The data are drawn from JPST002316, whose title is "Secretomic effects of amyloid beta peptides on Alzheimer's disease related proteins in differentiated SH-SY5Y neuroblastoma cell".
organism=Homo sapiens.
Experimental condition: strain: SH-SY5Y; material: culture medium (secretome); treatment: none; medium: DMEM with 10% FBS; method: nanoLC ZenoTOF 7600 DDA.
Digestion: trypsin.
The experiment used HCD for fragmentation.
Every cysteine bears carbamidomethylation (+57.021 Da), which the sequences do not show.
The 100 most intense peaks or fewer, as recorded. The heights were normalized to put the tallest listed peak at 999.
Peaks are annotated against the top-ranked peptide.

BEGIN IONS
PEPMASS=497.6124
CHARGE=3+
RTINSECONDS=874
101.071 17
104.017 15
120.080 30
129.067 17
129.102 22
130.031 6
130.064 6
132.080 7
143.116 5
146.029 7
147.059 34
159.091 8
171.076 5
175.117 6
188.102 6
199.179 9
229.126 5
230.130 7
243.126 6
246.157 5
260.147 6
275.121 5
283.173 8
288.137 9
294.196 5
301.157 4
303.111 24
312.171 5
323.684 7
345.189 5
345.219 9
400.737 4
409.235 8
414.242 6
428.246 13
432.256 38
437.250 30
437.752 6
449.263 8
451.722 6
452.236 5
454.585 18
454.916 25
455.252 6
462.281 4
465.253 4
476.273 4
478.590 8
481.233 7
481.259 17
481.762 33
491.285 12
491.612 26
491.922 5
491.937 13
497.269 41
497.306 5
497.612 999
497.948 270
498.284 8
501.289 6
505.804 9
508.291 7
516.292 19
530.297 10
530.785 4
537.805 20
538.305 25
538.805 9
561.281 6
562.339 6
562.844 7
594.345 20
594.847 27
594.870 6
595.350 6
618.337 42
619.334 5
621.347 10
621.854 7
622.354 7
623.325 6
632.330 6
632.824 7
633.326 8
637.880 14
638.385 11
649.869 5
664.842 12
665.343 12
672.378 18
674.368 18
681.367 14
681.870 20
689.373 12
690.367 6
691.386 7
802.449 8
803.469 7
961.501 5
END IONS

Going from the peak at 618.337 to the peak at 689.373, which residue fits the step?
For a gap of 71.036, the match is alanine (A), with residue mass 71.037.

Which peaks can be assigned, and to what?
120.080: Imm-F
159.091: Imm-W
175.117: y1
229.126: y2-17
246.157: y2
301.157: y5-17^2
345.189: y6^2
345.219: y3
409.235: y7^2
414.242: y4-18
428.246: b8-18^2
432.256: y4
437.250: b8^2
437.752: b8^2+i
491.612: parent-18^3
491.937: parent-17^3
497.612: parent^3
497.948: parent^3+i
498.284: parent^3+2i
501.289: y9^2
530.297: b9^2
561.281: b5
618.337: y5
672.378: y12^2
674.368: b6
689.373: y6
802.449: b7

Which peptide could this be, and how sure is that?
  FGERALKAWSVAR, probability 99%